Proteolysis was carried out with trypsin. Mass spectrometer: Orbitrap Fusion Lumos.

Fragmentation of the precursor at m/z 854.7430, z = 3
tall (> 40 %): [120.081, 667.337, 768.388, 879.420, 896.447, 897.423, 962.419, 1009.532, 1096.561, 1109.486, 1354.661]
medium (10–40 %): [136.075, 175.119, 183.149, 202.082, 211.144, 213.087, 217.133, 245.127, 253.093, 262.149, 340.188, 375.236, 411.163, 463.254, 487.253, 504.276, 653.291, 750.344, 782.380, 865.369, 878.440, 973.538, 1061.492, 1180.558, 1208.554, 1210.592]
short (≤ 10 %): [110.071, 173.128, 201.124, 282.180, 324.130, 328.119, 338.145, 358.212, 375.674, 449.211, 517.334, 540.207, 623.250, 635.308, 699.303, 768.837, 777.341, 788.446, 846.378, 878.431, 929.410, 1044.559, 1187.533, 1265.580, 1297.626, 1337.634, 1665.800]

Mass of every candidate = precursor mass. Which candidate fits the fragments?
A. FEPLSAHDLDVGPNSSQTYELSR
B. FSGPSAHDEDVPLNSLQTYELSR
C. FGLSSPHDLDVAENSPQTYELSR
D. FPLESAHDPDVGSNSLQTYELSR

Candidate D. In terms of matched b and y ions, the counts are 12 for A, 11 for B, 7 for C and 23 for D.

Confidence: 99%
Interpreted peaks:
110.071: immonium H
120.081: immonium F
136.075: immonium Y
173.128: internal-SL-CO
175.119: y1
183.149: internal-PL-CO
201.124: internal-SL
202.082: internal-SN
211.144: internal-PL
213.087: internal-DP
217.133: a2
245.127: b2
253.093: internal-HD
262.149: y2
324.130: internal-AHD
340.188: internal-PLE
358.212: b3
375.236: y3
411.163: internal-SAHD
449.211: b8++
487.253: b4
504.276: y4
635.308: internal-PLESAH
667.337: y5
768.388: y6
768.837: b15-NH3++
777.341: b15++
782.380: b7
878.440: y7-H2O
879.420: y7-NH3
896.447: y7
897.423: b8
1009.532: y8
1096.561: y9
1109.486: b10
1180.558: a11
1208.554: b11
1210.592: y10
1265.580: b12
1297.626: y11
1337.634: y12-NH3
1354.661: y12
1665.800: y15